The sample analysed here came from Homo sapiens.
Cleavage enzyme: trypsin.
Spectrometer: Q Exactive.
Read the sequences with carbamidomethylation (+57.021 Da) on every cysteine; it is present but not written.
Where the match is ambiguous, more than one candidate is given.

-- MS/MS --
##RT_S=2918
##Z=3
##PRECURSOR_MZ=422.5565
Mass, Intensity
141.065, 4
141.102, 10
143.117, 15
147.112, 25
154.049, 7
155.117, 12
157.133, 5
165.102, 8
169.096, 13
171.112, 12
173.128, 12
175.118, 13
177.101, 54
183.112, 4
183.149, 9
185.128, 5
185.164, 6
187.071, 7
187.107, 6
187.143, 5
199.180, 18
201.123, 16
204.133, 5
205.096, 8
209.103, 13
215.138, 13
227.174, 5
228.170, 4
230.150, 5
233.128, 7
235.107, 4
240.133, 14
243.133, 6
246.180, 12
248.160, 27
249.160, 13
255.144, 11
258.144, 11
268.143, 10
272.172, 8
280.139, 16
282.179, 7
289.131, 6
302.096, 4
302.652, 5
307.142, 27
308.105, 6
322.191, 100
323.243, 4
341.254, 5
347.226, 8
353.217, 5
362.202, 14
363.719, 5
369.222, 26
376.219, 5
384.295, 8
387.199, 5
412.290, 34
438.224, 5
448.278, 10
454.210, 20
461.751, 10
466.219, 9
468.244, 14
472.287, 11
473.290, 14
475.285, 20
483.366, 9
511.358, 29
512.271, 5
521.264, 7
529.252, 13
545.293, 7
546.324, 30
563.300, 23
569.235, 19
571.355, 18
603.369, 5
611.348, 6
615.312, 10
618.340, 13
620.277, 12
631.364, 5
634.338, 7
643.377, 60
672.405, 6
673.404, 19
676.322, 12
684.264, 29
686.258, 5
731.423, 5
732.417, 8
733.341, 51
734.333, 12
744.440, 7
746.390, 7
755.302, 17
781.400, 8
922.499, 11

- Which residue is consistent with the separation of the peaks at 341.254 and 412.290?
  A gap of 71.036 fits alanine (A), residue mass 71.037.

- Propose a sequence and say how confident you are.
  1. KVIAVADDFCK | 99%

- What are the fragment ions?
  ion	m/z
b4	412.29
y5	684.26
b5	511.36
y2	307.14
y1	147.11
y3	454.21
y4	569.24
y6	755.30
a5	483.37
a4	384.30
y2-H2O	289.13
b3	341.25
b3-H2O	323.24
b2	228.17

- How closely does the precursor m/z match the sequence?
  m/z calculated: 422.5568. Resulting error: -0.7 ppm.

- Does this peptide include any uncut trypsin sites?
  Missed after K1; count 1.

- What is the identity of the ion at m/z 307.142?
  It is y2 at m/z 307.142: the last 2 residues (CK), charge 1+.

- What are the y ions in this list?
  y1, y2, y3, y4, y5 and y6.